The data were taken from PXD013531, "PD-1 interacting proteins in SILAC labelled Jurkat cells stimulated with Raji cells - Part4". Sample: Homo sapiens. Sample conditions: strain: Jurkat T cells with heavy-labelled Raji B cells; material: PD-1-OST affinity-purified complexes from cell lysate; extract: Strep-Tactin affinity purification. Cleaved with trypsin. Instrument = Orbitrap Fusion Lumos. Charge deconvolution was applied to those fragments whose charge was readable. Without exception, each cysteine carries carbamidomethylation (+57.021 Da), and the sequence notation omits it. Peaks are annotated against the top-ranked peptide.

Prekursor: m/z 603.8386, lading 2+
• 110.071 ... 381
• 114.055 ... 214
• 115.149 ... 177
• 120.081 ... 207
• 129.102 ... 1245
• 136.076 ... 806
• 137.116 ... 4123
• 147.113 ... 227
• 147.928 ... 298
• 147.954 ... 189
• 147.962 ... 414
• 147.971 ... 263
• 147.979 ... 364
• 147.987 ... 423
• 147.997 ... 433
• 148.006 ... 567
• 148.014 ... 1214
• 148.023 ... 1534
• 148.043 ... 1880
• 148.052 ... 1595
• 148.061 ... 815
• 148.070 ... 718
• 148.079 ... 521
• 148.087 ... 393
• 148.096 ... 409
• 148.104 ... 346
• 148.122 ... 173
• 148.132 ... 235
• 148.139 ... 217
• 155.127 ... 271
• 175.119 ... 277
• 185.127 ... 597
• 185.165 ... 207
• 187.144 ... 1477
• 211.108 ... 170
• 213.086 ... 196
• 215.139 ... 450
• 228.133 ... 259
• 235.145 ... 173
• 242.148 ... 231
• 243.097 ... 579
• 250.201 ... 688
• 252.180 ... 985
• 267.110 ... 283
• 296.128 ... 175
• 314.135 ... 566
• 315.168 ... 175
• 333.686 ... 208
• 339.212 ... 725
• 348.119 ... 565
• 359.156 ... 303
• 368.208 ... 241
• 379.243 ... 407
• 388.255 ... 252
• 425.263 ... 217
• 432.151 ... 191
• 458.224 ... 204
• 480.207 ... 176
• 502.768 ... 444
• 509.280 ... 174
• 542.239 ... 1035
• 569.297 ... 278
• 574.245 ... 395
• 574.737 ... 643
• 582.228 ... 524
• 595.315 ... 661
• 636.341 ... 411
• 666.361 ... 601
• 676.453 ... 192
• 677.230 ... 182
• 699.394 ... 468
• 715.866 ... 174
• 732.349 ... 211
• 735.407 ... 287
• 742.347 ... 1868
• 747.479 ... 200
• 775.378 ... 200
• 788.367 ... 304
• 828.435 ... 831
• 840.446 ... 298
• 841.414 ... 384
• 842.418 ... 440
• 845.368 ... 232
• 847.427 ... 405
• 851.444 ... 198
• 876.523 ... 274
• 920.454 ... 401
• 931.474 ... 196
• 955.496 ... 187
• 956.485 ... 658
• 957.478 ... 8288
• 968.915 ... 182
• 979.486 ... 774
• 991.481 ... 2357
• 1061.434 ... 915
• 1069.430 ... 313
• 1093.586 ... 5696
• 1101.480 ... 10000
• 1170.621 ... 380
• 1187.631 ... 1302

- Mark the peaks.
  imm. F = 120.081; y1-18 = 137.116; y1 = 155.127; b2 = 250.201; y2 = 252.180; y3 = 339.212; b3 = 379.243; y6 = 699.394; y7 = 828.435; b7-17 = 851.444; b8 = 955.496; y8 = 957.478; y9 = 1093.586

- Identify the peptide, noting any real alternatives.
  IK[+8.0142]EENFVSPK[+8.0142]
Estimated confidence: 0.99
Alternatives: none

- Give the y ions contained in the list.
  y1, y2, y3, y6, y7, y8 and y9.

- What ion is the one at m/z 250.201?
  Ion: b2. m/z: 250.201. Corresponds to the first 2 residues (IK), charge 1+.

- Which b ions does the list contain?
  b2, b3 and b8.

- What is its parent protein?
  Insulin-like growth factor 2 mRNA-binding protein 3 (IGF2BP3, O00425), residues 474 to 483.